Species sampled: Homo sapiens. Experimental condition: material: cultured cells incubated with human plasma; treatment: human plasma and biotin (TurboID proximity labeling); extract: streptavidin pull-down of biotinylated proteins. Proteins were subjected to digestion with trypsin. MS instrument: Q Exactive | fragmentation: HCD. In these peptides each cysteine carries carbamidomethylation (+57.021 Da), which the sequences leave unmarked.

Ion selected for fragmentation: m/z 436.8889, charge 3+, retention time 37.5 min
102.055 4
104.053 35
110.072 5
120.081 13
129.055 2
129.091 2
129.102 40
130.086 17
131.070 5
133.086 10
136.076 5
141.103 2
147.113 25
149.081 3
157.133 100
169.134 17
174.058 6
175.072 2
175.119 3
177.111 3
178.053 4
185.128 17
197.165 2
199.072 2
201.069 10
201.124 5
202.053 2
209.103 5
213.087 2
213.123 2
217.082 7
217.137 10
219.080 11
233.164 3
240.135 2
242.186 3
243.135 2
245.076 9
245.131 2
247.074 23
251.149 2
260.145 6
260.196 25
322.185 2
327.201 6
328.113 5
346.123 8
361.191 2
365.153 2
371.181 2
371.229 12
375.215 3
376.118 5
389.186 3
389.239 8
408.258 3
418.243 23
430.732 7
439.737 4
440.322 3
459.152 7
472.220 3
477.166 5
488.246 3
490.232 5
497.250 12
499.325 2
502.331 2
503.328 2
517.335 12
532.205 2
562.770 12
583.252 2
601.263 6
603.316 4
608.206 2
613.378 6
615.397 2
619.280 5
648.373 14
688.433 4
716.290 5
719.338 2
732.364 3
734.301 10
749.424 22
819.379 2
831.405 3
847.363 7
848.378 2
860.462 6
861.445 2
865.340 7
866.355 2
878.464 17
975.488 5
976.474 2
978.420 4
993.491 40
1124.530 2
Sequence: ALMDETMKELK
Certainty: 0.99
Modifications: none
Precursor mass error: -1.3 ppm
Source protein: Apolipoprotein E (APOE, P02649)
Position in protein: 80-90
Species: Homo sapiens
Measured neutral mass: 1307.645 Da
Order not fixed by the main ion series: A1-L2
Annotation: [(102.055, "imm. E"), (104.053, "imm. M"), (129.102, "y1-H2O"), (130.086, "y1-NH3"), (147.113, "y1"), (157.133, "a2"), (185.128, "b2"), (217.082, "internal DE-CO"), (217.137, "internal LM-CO"), (219.080, "internal MD-CO"), (242.186, "y2-H2O"), (243.135, "internal EL"), (245.076, "internal DE"), (245.131, "internal LM"), (247.074, "internal MD"), (260.196, "y2"), (328.113, "internal DET-H2O"), (346.123, "internal DET"), (361.191, "internal TMK"), (371.229, "y3-H2O"), (375.215, "y6++"), (376.118, "internal MDE"), (389.186, "internal MKE"), (389.239, "y3"), (430.732, "y7-H2O++"), (439.737, "y7++"), (477.166, "internal MDET"), (488.246, "y8-H2O++"), (490.232, "internal ETMK"), (497.250, "y8++"), (499.325, "y4-H2O"), (517.335, "y4"), (562.770, "y9++"), (648.373, "y5"), (749.424, "y6"), (860.462, "y7-H2O"), (861.445, "y7-NH3"), (878.464, "y7"), (975.488, "y8-H2O"), (976.474, "y8-NH3"), (993.491, "y8"), (1124.530, "y9")]